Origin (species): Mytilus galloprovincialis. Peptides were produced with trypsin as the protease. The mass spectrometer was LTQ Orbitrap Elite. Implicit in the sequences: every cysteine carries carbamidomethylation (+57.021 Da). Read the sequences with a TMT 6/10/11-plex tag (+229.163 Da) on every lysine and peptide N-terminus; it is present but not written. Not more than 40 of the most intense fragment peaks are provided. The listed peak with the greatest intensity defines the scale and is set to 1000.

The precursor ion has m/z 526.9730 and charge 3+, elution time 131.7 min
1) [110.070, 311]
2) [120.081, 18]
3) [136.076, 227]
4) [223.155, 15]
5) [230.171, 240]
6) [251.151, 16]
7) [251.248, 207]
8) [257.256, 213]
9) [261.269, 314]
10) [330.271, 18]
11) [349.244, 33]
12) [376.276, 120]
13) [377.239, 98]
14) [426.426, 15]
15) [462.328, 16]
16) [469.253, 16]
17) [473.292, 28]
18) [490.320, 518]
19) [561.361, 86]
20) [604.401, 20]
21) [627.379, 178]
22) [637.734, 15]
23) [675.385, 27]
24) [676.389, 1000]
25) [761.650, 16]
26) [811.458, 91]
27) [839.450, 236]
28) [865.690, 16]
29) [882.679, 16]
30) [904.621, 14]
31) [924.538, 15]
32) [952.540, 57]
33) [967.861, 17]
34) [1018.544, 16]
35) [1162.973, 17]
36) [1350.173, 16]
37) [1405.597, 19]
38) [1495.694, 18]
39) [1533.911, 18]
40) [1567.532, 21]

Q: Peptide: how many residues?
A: Length: 9 residues.

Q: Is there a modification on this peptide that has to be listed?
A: The answer is no.

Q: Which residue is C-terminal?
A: That is lysine (K).

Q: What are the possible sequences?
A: FLADYLHNK
How sure: confident

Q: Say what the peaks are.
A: 376.28 = y1 +K | 627.38 = y3 +HN | 1018.54 = y6 +DYL | 377.24 = b1 +F | 490.32 = b2 +L | 561.36 = b3 +A | 676.39 = b4 +D | 839.45 = b5 +Y | 952.54 = b6 +L | 473.29 = y2-NH3 | 349.24 = a1 | 462.33 = a2 | 811.46 = a5 | 924.54 = a6 | 223.16 = internal LH-CO | 251.15 = internal LH | 110.07 = H immonium | 120.08 = F immonium | 136.08 = Y immonium | 230.17 = intact tag

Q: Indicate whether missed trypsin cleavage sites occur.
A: No missed sites.